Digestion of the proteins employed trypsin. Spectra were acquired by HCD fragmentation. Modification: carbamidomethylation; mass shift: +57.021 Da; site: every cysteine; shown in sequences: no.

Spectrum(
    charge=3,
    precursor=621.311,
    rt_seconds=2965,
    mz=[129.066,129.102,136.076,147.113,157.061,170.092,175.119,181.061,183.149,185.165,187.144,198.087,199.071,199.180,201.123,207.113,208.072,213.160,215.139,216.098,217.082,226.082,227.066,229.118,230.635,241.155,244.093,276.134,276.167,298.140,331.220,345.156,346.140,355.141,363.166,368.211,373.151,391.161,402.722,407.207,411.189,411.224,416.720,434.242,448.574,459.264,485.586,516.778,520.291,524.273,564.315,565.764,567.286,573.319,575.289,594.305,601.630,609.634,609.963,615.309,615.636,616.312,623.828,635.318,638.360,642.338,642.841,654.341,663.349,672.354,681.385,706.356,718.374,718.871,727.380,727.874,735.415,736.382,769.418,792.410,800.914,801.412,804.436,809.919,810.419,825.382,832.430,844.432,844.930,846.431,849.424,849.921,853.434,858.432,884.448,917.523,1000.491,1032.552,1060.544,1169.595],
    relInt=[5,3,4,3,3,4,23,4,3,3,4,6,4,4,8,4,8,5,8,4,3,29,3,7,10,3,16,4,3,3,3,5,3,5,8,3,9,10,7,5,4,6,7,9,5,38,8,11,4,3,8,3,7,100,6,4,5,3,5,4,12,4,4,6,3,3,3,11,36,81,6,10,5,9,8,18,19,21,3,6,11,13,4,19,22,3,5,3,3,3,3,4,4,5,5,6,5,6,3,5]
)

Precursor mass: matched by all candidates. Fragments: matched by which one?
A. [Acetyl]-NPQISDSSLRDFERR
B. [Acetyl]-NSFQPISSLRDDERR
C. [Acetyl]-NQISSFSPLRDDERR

Answer: B
b and y ions matched: 5 for A, 13 for B and 7 for C.

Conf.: 99%
Peak identities: 672.354 (y11++) | 663.349 (y11-H2O++) | 226.082 (b2-H2O+) | 175.119 (y1+) | 810.419 (y13++ 13C) | 736.382 (y12++) | 809.919 (y13++) | 727.874 (y12-NH3++) | 244.093 (b2+) | 801.412 (y13-NH3++) | 615.636 (parent-NH3+++) | 800.914 (y13-H2O++) | 230.635 (y3++) | 391.161 (b3+) | 373.151 (b3-H2O+) | 363.166 (a3+) | 727.380 (y12-H2O++) | 201.123 (internal IS) | 567.286 (y9++) | 635.318 (b11-H2O++) | 575.289 (y4+) | 129.066 (a1+) | 216.098 (a2+) | 853.434 (y14++) | 615.309 (parent-H2O+++) | 276.134 (internal FQ) | 623.828 (y10++) | 157.061 (b1+) | 844.930 (y14-H2O++ 13C) | 331.220 (y2+) | 227.066 (b2-NH3+) | 844.432 (y14-H2O++)